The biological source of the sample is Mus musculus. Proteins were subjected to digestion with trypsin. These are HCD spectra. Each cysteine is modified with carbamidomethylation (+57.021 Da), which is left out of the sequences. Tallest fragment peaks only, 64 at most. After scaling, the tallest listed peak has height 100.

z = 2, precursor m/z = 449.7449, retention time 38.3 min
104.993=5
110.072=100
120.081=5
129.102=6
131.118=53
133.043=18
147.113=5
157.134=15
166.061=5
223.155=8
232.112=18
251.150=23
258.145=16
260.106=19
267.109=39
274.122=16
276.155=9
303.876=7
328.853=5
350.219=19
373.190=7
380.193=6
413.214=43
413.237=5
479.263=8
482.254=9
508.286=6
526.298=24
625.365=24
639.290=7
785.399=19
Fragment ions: 147.113 (y(1)) | 276.155 (y(2)) | 413.214 (y(3)) | 526.298 (y(4)) | 625.365 (y(5)) | 785.399 (y(6)) | 274.122 (b(2)) | 373.190 (b(3)) | 129.102 (y(1)-H2O) | 258.145 (y(2)-H2O) | 508.286 (y(4)-H2O) | 223.155 (int. LH-CO) | 232.112 (int. CV-CO) | 251.150 (int. LH) | 260.106 (int. CV) | 267.109 (int. HE) | 350.219 (int. VLH) | 380.193 (int. LHE) | 479.263 (int. VLHE) | 110.072 (imm H) | 133.043 (imm C(cam))
Possible identities:
#1 LCVLHEK (prob. 0.98)
Formula: C39H67N11O11S
Error: +1.1 ppm
Intensity explained: 79%
Bonds covered: 6 of 6
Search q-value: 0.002
Measured neutral mass: 897.475 Da
Order not shown by the fragments: none